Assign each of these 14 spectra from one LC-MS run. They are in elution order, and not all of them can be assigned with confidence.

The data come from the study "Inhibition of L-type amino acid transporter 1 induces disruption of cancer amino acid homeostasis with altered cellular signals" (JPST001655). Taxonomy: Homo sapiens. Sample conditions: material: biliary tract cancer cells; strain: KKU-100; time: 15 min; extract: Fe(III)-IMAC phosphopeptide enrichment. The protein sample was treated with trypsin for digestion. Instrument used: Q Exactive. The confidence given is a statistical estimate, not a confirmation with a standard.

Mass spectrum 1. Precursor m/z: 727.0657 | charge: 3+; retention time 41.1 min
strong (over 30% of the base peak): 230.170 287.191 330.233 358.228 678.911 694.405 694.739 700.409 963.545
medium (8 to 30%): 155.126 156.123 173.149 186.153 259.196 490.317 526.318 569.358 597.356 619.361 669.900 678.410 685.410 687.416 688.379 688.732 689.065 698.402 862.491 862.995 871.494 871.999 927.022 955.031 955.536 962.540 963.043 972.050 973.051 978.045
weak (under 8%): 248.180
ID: [TMT6plex]-GAPAAEPGK[TMT6plex]RS[Phospho]EGGK[TMT6plex] (99%)
Calculated mass: 2178.1767 Da
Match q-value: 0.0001
Fragment matches: {"230.170": "whole tag", "259.196": "a1", "287.191": "b1", "330.233": "a2", "358.228": "b2", "490.317": "y3", "526.318": "b4", "569.358": "a5", "597.356": "b5", "619.361": "y4", "678.410": "y9-H3PO4++", "678.911": "y9-H3PO4++ M+1", "688.379": "y5-H3PO4", "694.405": "prec-H3PO4+++", "694.739": "prec-H3PO4+++ M+1", "862.491": "y13-H3PO4++", "862.995": "y13-H3PO4++ M+1"}

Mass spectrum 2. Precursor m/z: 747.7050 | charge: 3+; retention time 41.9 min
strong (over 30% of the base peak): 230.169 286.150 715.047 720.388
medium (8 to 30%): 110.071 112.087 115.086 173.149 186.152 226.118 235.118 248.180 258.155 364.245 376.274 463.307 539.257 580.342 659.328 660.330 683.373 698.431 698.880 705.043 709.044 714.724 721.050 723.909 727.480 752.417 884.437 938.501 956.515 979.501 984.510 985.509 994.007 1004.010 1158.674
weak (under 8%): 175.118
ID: [Acetyl]-SRPS[Phospho]STGPSANK[TMT6plex]PC[Carbamidomethyl]SK[TMT6plex] (35%); else [Acetyl]-SRPSS[Phospho]TGPSANK[TMT6plex]PC[Carbamidomethyl]SK[TMT6plex] (30%); else [Acetyl]-SRPSST[Phospho]GPSANK[TMT6plex]PC[Carbamidomethyl]SK[TMT6plex] (15%); else [Acetyl]-S[Phospho]RPSSTGPSANK[TMT6plex]PC[Carbamidomethyl]SK[TMT6plex] (10%)
Fragment matches (best match): {"112.087": "immonium R-NH3", "230.169": "whole tag", "258.155": "a2", "286.150": "b2", "376.274": "y1", "463.307": "y2", "539.257": "b5-H3PO4", "715.047": "prec-H3PO4+++", "720.388": "y4", "723.909": "y9++", "752.417": "y10++", "884.437": "b15-H3PO4++"}

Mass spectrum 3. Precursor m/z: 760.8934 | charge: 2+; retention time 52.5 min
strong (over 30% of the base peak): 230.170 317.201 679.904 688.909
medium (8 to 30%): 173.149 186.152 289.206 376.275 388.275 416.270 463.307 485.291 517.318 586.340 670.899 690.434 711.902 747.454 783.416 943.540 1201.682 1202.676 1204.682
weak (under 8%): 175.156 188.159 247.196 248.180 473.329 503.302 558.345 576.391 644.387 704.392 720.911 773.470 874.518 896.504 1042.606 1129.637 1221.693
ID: [TMT6plex]-SVST[Phospho]M[Oxidation]NLSK[TMT6plex] (75%); else [TMT6plex]-SVS[Phospho]TM[Oxidation]NLSK[TMT6plex] (25%)
Fragment matches (best match): {"230.170": "whole tag", "289.206": "a1", "317.201": "b1", "376.275": "y1", "388.275": "a2", "416.270": "b2", "463.307": "y2", "485.291": "b3-H2O", "503.302": "b3", "576.391": "y3", "586.340": "b4-H3PO4", "690.434": "y4", "711.902": "prec-H3PO4++", "773.470": "y5-CH4SO"}

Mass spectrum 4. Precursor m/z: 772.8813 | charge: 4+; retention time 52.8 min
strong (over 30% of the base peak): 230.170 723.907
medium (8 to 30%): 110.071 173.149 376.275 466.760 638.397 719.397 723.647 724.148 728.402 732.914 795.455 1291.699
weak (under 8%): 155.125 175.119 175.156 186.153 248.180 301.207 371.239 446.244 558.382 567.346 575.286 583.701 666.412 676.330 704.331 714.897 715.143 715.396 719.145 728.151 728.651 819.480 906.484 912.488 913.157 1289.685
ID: [TMT6plex]-HTVVEHLVSHHS[Phospho]PQRTES[Phospho]PGIPVR (40%); else [TMT6plex]-HTVVEHLVS[Phospho]HHSPQRTES[Phospho]PGIPVR (15%); else [TMT6plex]-HTVVEHLVS[Phospho]HHS[Phospho]PQRTESPGIPVR (10%); else [TMT6plex]-HTVVEHLVSHHSPQRT[Phospho]ES[Phospho]PGIPVR (10%)
Fragment matches (best match): {"110.071": "immonium H", "175.119": "y1", "230.170": "whole tag", "371.239": "y3", "466.760": "b6++", "567.346": "b3", "638.397": "y6", "666.412": "b4", "795.455": "b5"}

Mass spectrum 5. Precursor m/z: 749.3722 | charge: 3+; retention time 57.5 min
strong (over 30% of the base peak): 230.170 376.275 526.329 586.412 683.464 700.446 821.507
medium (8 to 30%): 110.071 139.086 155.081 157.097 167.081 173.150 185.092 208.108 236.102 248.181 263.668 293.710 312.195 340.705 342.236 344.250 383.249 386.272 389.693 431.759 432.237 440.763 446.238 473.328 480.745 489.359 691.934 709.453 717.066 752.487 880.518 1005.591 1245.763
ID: [TMT6plex]-RAS[Phospho]PGLSM[Oxidation]PSSS[Phospho]PPIK[TMT6plex] (80%); else [TMT6plex]-RAS[Phospho]PGLSM[Oxidation]PSS[Phospho]SPPIK[TMT6plex] (10%); else [TMT6plex]-RAS[Phospho]PGLSM[Oxidation]PS[Phospho]SSPPIK[TMT6plex] (10%)
Fragment matches (best match): {"155.081": "internal PG", "157.097": "internal PS-CO", "167.081": "internal PS-H2O", "185.092": "internal PS", "230.170": "whole tag", "263.668": "b3-H3PO4++", "293.710": "y3++", "312.195": "b4-H3PO4++", "340.705": "b5-H3PO4++", "342.236": "y4++", "376.275": "y1", "386.272": "b1", "389.693": "b5++", "440.763": "b7-H3PO4++", "446.238": "b6++", "480.745": "b7-H2O++", "489.359": "y2", "526.329": "b3-H3PO4", "586.412": "y3", "683.464": "y4", "752.487": "y5-H3PO4", "880.518": "b7-H3PO4"}

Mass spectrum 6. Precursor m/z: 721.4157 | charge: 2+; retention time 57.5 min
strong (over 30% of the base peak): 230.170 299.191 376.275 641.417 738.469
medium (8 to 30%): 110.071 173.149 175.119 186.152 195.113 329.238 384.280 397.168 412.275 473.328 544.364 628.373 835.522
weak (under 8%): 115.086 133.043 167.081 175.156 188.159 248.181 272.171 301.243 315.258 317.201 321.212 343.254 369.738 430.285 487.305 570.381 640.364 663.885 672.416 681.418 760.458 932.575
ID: [TMT6plex]-S[Phospho]LPPPPPAK[TMT6plex] (99%)
Calculated mass: 1440.8147 Da
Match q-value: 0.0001
Fragment matches: {"230.170": "whole tag", "321.212": "y4++", "369.738": "y5++", "376.275": "y1", "397.168": "b1", "412.275": "b2-H3PO4", "430.285": "y2-NH3", "544.364": "y3", "641.417": "y4", "738.469": "y5", "835.522": "y6", "932.575": "y7"}

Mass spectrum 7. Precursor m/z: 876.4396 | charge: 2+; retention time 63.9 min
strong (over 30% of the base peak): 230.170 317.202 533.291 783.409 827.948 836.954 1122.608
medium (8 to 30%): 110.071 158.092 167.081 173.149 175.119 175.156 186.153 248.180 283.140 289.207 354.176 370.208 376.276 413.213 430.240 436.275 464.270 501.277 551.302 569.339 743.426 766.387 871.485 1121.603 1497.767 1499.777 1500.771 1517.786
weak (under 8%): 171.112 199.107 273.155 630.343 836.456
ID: [TMT6plex]-SFS[Phospho]PLQPGQAPTGR (99%)
Calculated mass: 1750.8606 Da
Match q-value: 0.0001
Fragment matches: {"158.092": "y1-NH3", "171.112": "internal PT-CO", "175.119": "y1", "199.107": "internal PT", "230.170": "whole tag", "283.140": "internal QPG", "289.207": "a1", "317.202": "b1", "354.176": "internal PGQA", "413.213": "y4-NH3", "430.240": "y4", "436.275": "a2", "464.270": "b2", "501.277": "y5", "533.291": "b3-H3PO4", "630.343": "b4-H3PO4", "743.426": "b5-H3PO4", "766.387": "y8-NH3", "783.409": "y8", "871.485": "b6-H3PO4", "1121.603": "y11"}

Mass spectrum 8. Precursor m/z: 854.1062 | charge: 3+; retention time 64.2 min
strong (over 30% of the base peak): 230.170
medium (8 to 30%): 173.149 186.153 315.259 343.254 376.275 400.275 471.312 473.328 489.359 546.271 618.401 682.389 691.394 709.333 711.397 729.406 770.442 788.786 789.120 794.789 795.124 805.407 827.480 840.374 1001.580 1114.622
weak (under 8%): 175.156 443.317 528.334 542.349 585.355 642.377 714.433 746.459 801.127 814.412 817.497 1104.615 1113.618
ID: [TMT6plex]-LGAGGGS[Phospho]PEK[TMT6plex]S[Phospho]PSAQELK[TMT6plex] (95%)
Calculated mass: 2559.2955 Da
Fragment matches: {"230.170": "whole tag", "315.259": "a1", "343.254": "b1", "376.275": "y1", "400.275": "b2", "443.317": "a3", "471.312": "b3", "489.359": "y2", "528.334": "b4", "585.355": "b5", "618.401": "y3", "642.377": "b6", "711.397": "b7-H3PO4", "714.433": "y9-H3PO4++", "746.459": "y4", "817.497": "y5", "827.480": "y11-H3PO4++", "1001.580": "y7"}

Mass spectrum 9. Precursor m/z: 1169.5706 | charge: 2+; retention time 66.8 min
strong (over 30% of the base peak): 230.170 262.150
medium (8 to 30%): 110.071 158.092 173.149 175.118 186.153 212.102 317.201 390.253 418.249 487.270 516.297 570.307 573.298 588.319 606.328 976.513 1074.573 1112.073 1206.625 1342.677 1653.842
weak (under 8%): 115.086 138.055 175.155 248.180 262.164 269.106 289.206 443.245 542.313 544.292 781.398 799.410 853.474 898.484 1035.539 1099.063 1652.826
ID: [TMT6plex]-STST[Phospho]PNVHMVSTTLPVDSR (60%); else [TMT6plex]-STS[Phospho]TPNVHMVSTTLPVDSR (40%)
Fragment matches (best match): {"110.071": "immonium H", "158.092": "y1-NH3", "175.118": "y1", "212.102": "internal PN", "230.170": "whole tag", "262.150": "y2", "269.106": "internal HM", "289.206": "a1", "317.201": "b1", "390.253": "a2", "418.249": "b2", "487.270": "b3-H2O", "573.298": "y5", "588.319": "b4-H3PO4", "799.410": "b6-H3PO4", "898.484": "b7-H3PO4", "1035.539": "b8-H3PO4", "1074.573": "y10", "1342.677": "y12", "1652.826": "y15", "1653.842": "y15 M+1"}

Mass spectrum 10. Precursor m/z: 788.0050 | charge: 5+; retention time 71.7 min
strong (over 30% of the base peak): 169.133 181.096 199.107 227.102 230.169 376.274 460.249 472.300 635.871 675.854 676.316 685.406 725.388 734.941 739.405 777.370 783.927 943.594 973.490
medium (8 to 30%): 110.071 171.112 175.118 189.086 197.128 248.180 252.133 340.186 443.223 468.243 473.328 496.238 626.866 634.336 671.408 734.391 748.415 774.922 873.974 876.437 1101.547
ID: [TMT6plex]-SSVK[TMT6plex]T[Phospho]PETVVPTAPELQASASTDQPVTSEPTSR (55%); else [TMT6plex]-SS[Phospho]VK[TMT6plex]TPETVVPTAPELQASASTDQPVTSEPTSR (15%); else [TMT6plex]-S[Phospho]SVK[TMT6plex]TPETVVPTAPELQASASTDQPVTSEPTSR (15%)
Fragment matches (best match): {"169.133": "internal VP-CO", "171.112": "internal PT-CO", "175.118": "y1", "181.096": "internal PT-H2O", "189.086": "internal ST", "197.128": "internal VP", "199.107": "internal PT", "227.102": "internal PE", "230.169": "whole tag", "340.186": "internal PEL", "443.223": "y4-NH3", "460.249": "y4", "468.243": "internal PELQ", "472.300": "b5-H3PO4++", "496.238": "internal PTAPE", "634.336": "b7++", "635.871": "b8-H3PO4++", "675.854": "b8-H2O++", "685.406": "b9-H3PO4++", "725.388": "b9-H2O++", "734.391": "b9++", "734.941": "b10-H3PO4++", "774.922": "b10-H2O++", "777.370": "y7", "783.927": "b10++", "873.974": "b12-H2O++", "876.437": "y8", "943.594": "b5-H3PO4", "973.490": "y9", "1101.547": "y10"}

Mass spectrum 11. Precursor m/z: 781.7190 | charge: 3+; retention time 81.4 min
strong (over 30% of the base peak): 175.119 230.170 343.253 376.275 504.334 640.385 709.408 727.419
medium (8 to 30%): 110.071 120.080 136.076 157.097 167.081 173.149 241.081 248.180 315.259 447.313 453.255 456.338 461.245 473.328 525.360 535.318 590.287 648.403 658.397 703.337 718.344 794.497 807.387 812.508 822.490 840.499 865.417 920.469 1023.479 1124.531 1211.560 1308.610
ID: [TMT6plex]-LLS[Phospho]DSLPPSTGTFQEAQSR (85%); else [TMT6plex]-LLSDS[Phospho]LPPSTGTFQEAQSR (10%)
Calculated mass: 2342.1358 Da
Fragment matches (best match): {"120.080": "immonium F", "175.119": "y1", "230.170": "whole tag", "315.259": "a1", "343.253": "b1", "456.338": "b2", "461.245": "y4", "525.360": "b3-H3PO4", "590.287": "y5", "640.385": "b4-H3PO4", "703.337": "y13++", "718.344": "y6", "727.419": "b5-H3PO4", "807.387": "b5-H2O", "840.499": "b6-H3PO4", "865.417": "y7", "920.469": "b6-H2O", "1023.479": "y9", "1124.531": "y10", "1211.560": "y11", "1308.610": "y12"}

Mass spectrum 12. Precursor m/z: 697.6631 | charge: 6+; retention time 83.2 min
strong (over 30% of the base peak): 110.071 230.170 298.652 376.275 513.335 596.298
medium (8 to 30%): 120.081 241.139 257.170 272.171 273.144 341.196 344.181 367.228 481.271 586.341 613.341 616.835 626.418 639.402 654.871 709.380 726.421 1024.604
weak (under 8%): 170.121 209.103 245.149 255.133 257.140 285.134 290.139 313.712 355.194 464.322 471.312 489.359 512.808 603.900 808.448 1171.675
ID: [TMT6plex]-HNDIVDS[Phospho]DSDAEDRGTLS[Phospho]AELTAAHFGGGGGLLHK[TMT6plex] (15%); else [TMT6plex]-HNDIVDS[Phospho]DS[Phospho]DAEDRGTLSAELTAAHFGGGGGLLHK[TMT6plex] (15%); else [TMT6plex]-HNDIVDS[Phospho]DSDAEDRGTLSAELT[Phospho]AAHFGGGGGLLHK[TMT6plex] (10%); else [TMT6plex]-HNDIVDS[Phospho]DSDAEDRGT[Phospho]LSAELTAAHFGGGGGLLHK[TMT6plex] (10%)
Fragment matches (best match): {"110.071": "immonium H", "120.081": "immonium F", "209.103": "internal AH", "230.170": "whole tag", "241.139": "b2++", "257.140": "internal HF-CO", "257.170": "y2++", "285.134": "internal HF", "290.139": "b3-NH3++", "298.652": "b3++", "313.712": "y3++", "344.181": "internal ELT", "355.194": "b4++", "367.228": "b1", "376.275": "y1", "481.271": "b2", "512.808": "y9++", "513.335": "y2", "586.341": "y10++", "596.298": "b3", "626.418": "y3", "654.871": "y11++", "709.380": "b4", "808.448": "b5", "1024.604": "y9", "1171.675": "y10"}

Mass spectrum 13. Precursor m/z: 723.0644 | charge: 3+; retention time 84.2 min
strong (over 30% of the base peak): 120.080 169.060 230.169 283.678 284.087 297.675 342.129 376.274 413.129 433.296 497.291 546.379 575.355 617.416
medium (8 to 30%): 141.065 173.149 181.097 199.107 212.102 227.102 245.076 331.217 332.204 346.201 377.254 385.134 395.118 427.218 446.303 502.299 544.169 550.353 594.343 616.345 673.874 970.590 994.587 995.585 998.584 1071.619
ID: [TMT6plex]-TPS[Phospho]PPPPIPEDIALGK[TMT6plex] (98%)
Calculated mass: 2166.1743 Da
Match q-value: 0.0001
Fragment matches: {"230.169": "whole tag", "331.217": "b1", "342.129": "internal PED", "376.274": "y1", "433.296": "y2", "497.291": "b3-H3PO4", "502.299": "internal PPPPI", "546.379": "y3", "594.343": "b4-H3PO4", "617.416": "y4", "998.584": "b8-H3PO4", "1071.619": "y8"}

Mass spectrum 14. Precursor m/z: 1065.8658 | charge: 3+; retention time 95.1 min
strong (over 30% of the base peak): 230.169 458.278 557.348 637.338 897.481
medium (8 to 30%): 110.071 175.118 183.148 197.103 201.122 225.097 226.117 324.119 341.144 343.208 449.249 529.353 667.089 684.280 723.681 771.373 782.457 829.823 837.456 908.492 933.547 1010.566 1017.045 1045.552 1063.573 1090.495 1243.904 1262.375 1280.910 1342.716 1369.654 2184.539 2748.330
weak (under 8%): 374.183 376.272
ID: [TMT6plex]-IDVPQDLEDDLTATPLSHATVPQS[Phospho]PAR (99%)
Calculated mass: 3194.5699 Da
Fragment matches: {"110.071": "immonium H", "175.118": "y1", "197.103": "internal SH-CO", "201.122": "internal LS", "225.097": "internal SH", "226.117": "internal PQ", "230.169": "whole tag", "341.144": "internal PQD", "343.208": "y3", "458.278": "b2", "529.353": "a3", "557.348": "b3", "637.338": "y6-H3PO4", "771.373": "y14++", "782.457": "b5", "837.456": "y8-H3PO4", "897.481": "b6", "908.492": "y9-H3PO4", "1010.566": "b7", "1045.552": "y10-H3PO4", "1342.716": "y13-H3PO4", "1369.654": "b10"}